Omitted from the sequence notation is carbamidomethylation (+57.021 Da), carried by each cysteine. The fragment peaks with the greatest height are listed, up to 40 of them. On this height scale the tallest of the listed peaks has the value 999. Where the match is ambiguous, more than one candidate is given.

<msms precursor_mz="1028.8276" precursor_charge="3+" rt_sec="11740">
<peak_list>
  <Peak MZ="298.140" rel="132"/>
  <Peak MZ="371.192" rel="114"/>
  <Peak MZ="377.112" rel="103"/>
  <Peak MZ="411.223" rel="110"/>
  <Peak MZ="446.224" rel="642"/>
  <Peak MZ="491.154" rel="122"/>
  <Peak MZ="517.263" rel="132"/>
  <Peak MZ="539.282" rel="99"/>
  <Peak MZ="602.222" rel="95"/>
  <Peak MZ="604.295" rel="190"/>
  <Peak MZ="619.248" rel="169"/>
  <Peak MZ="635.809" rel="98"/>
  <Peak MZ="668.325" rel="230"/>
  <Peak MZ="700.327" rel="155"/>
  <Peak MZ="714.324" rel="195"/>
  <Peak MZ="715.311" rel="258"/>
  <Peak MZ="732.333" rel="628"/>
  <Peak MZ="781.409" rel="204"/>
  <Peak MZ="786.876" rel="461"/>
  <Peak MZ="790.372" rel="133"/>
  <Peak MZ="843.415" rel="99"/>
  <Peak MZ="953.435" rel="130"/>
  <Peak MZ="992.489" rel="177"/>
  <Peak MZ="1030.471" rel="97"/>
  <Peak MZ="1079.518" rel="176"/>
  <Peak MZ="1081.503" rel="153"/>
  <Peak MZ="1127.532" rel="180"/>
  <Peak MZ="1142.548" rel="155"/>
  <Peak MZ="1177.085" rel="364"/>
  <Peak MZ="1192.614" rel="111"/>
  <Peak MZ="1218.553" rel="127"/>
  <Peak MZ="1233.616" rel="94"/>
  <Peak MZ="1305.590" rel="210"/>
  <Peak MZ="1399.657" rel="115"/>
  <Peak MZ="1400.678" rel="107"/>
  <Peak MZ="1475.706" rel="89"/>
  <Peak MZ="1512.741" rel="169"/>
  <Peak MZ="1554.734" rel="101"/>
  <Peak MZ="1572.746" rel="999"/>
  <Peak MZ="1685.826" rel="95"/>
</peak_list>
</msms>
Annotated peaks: y4+ (446.224), y5+ (517.263), y6+ (604.295), y7+ (790.372), y8+ (953.435), y9+ (1081.503), y10+ (1218.553), y11+ (1305.590), y13+ (1475.706), y14+ (1572.746), y14++ (786.876), y15+ (1685.826), y15++ (843.415), y21++ (1177.085), y22++ (1233.616), b3+ (377.112), b4+ (491.154), b5+ (619.248), b6+ (732.333), b10+ (1142.548), b11++ (635.809), b12+ (1399.657), b12++ (700.327), b13+ (1512.741), y12-H2O+ (1400.678), y14-H2O+ (1554.734), b5-NH3+ (602.222), b6-H2O+ (714.324), b6-NH3+ (715.311), internal-PAE (298.140), internal-ELQ (371.192), internal-LPAE (411.223), internal-PAELQ (539.282), internal-PAELQE (668.325)
Interpretation: CSENKLPAELQELPGLSHQYWSAPSDK (confidence 99%)
Elemental formula: C135H206N36O45S; Precursor error: -1.6 ppm; Explained intensity: 88%; Bonds covered: 17 of 26; Source protein: DNA repair nuclease/redox regulator APEX1 (APEX1, P27695); Location: 99-125; Measured neutral mass: 3083.461 Da

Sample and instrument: Material from Homo sapiens was analysed. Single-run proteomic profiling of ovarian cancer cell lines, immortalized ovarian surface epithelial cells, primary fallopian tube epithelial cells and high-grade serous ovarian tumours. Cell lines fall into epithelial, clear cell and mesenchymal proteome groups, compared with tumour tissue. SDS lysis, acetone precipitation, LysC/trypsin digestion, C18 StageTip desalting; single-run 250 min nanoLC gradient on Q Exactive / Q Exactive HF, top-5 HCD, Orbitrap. The proteins were cleaved with trypsin. Dissociation method: HCD.